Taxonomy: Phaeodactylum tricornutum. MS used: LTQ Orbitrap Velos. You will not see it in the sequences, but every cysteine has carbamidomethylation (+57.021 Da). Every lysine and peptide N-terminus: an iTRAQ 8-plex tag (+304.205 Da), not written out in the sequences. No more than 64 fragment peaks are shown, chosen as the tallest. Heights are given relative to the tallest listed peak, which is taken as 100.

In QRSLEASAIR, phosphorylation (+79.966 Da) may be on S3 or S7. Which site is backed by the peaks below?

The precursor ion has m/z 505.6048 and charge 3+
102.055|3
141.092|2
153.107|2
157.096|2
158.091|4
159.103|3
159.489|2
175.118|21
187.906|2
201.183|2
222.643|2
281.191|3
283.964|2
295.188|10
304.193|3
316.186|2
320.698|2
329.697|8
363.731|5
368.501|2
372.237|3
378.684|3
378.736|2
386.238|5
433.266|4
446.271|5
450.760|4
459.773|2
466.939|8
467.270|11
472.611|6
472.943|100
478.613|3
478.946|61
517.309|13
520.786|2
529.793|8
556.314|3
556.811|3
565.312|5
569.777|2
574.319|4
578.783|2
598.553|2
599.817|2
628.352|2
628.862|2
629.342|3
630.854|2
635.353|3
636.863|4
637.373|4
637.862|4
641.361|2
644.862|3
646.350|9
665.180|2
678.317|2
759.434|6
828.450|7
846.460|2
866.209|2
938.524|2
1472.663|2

It is S3, and not S7, that fits y5 at 517.309, y6 at 646.350 and y7 at 759.434. S3 is the site: QRS(ph)LEASAIR.

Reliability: 99%
Peaks accounted for: immonium E 102.055, y1-NH3 158.091, y1 175.118, b2++ 295.188, b3-H3PO4++ 329.697, b3++ 378.684, b4-H3PO4++ 386.238, b1 433.266, y4 446.271, b5-H3PO4++ 450.760, precursor-H3PO4+++ 472.943, y5 517.309, b7-H3PO4++ 529.793, b8-H3PO4++ 565.312, b7-H2O++ 569.777, b7++ 578.783, y6-H2O 628.352, y6 646.350, y7 759.434, y8-H3PO4 828.450